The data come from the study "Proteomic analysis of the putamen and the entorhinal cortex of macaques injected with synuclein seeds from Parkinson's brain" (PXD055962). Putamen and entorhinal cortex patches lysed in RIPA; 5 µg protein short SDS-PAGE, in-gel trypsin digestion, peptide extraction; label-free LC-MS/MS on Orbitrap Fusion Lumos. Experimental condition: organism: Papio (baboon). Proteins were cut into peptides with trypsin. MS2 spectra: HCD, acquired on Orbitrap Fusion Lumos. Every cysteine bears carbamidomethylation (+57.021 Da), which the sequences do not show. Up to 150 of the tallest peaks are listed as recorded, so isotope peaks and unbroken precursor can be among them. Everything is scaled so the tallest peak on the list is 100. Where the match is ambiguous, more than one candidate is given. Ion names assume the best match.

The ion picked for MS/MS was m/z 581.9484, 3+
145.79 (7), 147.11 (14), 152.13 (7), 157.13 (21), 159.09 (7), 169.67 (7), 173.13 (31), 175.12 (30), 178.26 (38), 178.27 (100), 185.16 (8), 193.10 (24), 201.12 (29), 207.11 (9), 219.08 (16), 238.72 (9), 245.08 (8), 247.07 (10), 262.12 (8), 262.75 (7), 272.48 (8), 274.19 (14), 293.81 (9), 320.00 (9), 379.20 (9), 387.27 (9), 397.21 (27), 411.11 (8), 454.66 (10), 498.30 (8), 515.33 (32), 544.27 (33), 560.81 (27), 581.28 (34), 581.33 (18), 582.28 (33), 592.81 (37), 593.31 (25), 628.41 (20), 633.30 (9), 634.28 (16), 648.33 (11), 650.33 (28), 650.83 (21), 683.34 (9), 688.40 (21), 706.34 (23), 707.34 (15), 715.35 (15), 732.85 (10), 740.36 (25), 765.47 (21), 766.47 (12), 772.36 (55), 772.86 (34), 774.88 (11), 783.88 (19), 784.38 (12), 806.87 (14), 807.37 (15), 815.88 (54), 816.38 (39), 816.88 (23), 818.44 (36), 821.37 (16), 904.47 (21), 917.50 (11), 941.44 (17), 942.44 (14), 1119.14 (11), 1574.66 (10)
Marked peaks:
175.12 y1 +R
274.19 y2 +V
387.27 y3 +L
515.33 y4 +Q
628.41 y5 +L
765.47 y6 +H
592.81 y10++
650.33 y11++ +D
772.36 y13++ +DE
815.88 y14++ +S
201.12 b2 +LS
498.30 y4-NH3
560.81 y10-CH4SO++
706.34 y12-NH3++
740.36 y13-CH4SO++
783.88 y14-CH4SO++
806.87 y14-H2O++
173.13 a2
593.31 y10++ iso1
650.83 y11++ iso1
766.47 y6 iso1
772.86 y13++ iso1
784.38 y14-CH4SO++ iso1
816.38 y14++ iso1
816.88 y14++ iso2
Sequences that fit: {"LSDEDGTNM[Oxidation]HLQLVR": 0.99}
Modifications: oxidation on M9
Calculated monoisotopic mass: 1742.8257 Da
Neutral mass: 1742.823 Da